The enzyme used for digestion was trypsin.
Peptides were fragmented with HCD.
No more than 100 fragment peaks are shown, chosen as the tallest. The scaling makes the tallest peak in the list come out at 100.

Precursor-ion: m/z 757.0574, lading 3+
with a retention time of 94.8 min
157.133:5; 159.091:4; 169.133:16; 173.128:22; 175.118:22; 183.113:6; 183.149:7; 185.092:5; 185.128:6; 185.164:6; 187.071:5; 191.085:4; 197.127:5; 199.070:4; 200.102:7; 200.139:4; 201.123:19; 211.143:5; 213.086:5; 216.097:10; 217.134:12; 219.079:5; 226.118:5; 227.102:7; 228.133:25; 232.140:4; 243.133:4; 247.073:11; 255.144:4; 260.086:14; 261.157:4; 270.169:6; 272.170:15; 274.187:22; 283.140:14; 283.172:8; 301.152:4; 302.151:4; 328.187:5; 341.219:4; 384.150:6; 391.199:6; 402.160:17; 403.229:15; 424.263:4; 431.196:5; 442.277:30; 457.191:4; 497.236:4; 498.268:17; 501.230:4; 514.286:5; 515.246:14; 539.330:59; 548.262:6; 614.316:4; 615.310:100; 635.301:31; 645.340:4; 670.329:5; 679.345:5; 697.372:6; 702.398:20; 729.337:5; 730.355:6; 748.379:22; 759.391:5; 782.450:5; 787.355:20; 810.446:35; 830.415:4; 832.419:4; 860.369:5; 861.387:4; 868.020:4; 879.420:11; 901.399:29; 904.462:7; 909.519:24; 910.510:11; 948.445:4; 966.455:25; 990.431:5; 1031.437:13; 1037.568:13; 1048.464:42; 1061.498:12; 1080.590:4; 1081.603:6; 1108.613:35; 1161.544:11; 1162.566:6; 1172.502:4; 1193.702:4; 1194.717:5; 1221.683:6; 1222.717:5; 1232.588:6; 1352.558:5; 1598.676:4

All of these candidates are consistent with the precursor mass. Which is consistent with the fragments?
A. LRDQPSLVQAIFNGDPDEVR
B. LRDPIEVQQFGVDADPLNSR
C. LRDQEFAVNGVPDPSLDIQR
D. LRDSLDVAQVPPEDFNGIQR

The answer is A, LRDQPSLVQAIFNGDPDEVR. How many b and y ions match? 17 for A, 1 for B, 2 for C and 1 for D.

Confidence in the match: 0.99
Identified fragments: 175.12: y1, 274.19: y2, 403.23: y3, 615.31: y5, 787.36: y7, 901.40: y8, 1048.46: y9, 1161.54: y10, 1232.59: y11, 730.36: y13^2, 830.42: y15^2, 697.37: b6, 810.45: b7, 909.52: b8, 1037.57: b9, 1108.61: b10, 1221.68: b11, 501.23: y4-17, 1031.44: y9-17, 679.35: b6-18, 782.45: a7, 1193.70: a11, 341.22: internal-LVQ, 384.15: internal-NGDP